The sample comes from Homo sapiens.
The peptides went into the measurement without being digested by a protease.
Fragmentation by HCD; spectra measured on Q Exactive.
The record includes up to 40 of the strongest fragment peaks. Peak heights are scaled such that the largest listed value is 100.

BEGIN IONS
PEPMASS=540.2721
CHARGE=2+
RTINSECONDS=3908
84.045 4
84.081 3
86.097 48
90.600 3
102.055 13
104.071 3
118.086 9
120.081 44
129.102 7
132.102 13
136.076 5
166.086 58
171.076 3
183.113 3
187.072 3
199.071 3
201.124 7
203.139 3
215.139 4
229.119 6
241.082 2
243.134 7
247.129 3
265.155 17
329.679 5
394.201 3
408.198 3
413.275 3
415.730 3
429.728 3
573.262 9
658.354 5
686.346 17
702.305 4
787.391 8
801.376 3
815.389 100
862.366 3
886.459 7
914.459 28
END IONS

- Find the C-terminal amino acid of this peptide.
  Phenylalanine (F)

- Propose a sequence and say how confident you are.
  SEREAIEVF [99%]

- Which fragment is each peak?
  166.086 -> y1, 265.155 -> y2, 394.201 -> y3, 573.262 -> b5, 686.346 -> b6, 815.389 -> b7, 408.198 -> b7(2+), 914.459 -> b8, 199.071 -> b2-18, 658.354 -> a6, 787.391 -> a7, 886.459 -> a8, 201.124 -> int. EV-28, 215.139 -> int. IE-28, 229.119 -> int. EV, 243.134 -> int. IE, 84.045 -> imm(E-18), 86.097 -> imm(L/I), 102.055 -> imm(E), 120.081 -> imm(F)